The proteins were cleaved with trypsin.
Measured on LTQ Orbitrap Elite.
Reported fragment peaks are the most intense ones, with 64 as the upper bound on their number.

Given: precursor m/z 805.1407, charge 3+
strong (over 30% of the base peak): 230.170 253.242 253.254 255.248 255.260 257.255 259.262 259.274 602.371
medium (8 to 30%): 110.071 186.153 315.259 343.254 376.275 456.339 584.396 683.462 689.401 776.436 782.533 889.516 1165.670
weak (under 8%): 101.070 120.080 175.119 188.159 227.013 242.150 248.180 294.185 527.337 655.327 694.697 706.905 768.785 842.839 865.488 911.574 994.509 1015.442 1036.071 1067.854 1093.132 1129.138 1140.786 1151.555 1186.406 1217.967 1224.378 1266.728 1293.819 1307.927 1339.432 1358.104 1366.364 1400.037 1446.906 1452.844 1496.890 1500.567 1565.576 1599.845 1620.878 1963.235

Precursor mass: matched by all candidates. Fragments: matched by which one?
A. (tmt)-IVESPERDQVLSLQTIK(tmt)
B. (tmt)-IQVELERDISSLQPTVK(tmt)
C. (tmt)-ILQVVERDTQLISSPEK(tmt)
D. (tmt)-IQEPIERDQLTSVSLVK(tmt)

Selected: C, (tmt)-ILQVVERDTQLISSPEK(tmt). b and y ions matched in the spectrum: 3 for A, 4 for B, 12 for C and 4 for D.

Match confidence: 99%
Peak annotations: 376.275 (y1); 602.371 (y3); 689.401 (y4); 776.436 (y5); 889.516 (y6); 1036.071 (y16(2+)); 343.254 (b1); 456.339 (b2); 584.396 (b3); 683.462 (b4); 782.533 (b5); 911.574 (b6); 1165.670 (b8-NH3); 1266.728 (b9-NH3); 315.259 (a1); 101.070 (Imm-Q); 230.170 (whole tag)